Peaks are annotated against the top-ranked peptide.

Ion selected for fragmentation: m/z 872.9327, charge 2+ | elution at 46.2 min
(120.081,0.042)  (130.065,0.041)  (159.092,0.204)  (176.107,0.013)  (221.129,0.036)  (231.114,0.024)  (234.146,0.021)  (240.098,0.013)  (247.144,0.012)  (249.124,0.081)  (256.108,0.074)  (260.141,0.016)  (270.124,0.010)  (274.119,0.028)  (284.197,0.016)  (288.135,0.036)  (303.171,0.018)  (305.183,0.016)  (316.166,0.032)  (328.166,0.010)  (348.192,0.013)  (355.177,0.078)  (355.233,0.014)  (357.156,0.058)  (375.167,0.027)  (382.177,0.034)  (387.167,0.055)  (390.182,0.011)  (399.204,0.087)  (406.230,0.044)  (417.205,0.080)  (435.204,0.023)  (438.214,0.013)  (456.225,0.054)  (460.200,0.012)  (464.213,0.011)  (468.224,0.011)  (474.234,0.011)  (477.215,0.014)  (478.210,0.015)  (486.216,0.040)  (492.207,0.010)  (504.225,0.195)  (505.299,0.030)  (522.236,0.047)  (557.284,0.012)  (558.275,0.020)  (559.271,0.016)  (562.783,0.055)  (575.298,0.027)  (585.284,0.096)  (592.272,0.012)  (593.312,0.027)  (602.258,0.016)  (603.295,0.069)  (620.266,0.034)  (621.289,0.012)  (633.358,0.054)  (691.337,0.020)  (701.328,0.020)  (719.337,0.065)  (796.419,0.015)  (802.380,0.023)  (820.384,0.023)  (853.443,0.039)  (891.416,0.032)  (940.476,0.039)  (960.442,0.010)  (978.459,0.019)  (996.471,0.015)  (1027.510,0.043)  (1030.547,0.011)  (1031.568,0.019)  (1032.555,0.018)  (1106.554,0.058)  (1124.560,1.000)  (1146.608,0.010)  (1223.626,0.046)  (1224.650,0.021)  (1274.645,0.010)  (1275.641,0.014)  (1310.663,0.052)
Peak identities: 234.146 -> y2, 305.183 -> y3, 406.230 -> y4, 505.299 -> y5, 633.358 -> y7, 796.419 -> y8, 853.443 -> y9, 940.476 -> y10, 1027.510 -> y11, 1124.560 -> y12, 562.783 -> y12²⁺, 1223.626 -> y13, 1310.663 -> y14, 249.124 -> b2, 435.204 -> b3, 522.236 -> b4, 1106.554 -> y12-H2O, 231.114 -> b2-H2O, 504.225 -> b4-H2O, 603.295 -> b5-H2O, 221.129 -> a2, 256.108 -> internal-WS-H2O, 260.141 -> internal-TW-CO, 270.124 -> internal-TW-H2O, 274.119 -> internal-WS, 288.135 -> internal-TW, 357.156 -> internal-TWS-H2O, 375.167 -> internal-TWS, 474.234 -> internal-TWSV, 492.207 -> internal-PSSGY, 120.081 -> imm F, 159.092 -> imm W
Assignment: FTWSVPSSGYGAVTASK (prob. 99%)
PTMs: none; Monoisotopic mass: 1743.8468 Da; Share of listed intensity explained: 66%; Protein match: Smoothelin-like protein 2 (SMTNL2, Q2TAL5); Taxon: Homo sapiens; Observed mass: 1743.851 Da; Order taken from the database: F1-T2, G11-A12, S16-K17

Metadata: The origin of the sample is Homo sapiens. MS2 fragmentation method: HCD.